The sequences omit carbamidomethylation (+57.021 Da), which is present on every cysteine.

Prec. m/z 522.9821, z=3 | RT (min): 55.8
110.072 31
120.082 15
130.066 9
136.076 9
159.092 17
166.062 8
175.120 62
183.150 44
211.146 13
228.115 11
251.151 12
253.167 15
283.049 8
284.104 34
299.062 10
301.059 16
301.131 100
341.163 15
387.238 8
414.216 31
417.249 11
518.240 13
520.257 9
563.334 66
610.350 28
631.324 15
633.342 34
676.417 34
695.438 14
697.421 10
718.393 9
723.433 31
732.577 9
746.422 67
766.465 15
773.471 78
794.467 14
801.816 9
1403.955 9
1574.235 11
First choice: LRPGWLAPLFQLR (prob. 99%)
Modified residues: none | Elemental formula: C76H119N21O15 | Precursor error: +3.2 ppm | From protein: Amphoterin-induced protein 3 (AMIGO3, Q86WK7) | Location: 76-88 | Species: Homo sapiens | Neutral mass: 1565.924 Da | Residues whose order the peaks leave open: L1-W5, F10-L12
Peak labels:
y1 +R	175.120
y4 +FQL	563.334
y5 +L	676.417
y6 +P	773.471
y6(2+)	387.238
b5	610.350
b6 +L	723.433
b7 +A	794.467
b2-NH3	253.167
a6	695.438
int PGW	341.163
imm(F)	120.082
imm(W)	159.092

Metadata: Biological source: Homo sapiens. Cleavage enzyme: trypsin. Fragmentation was done with HCD.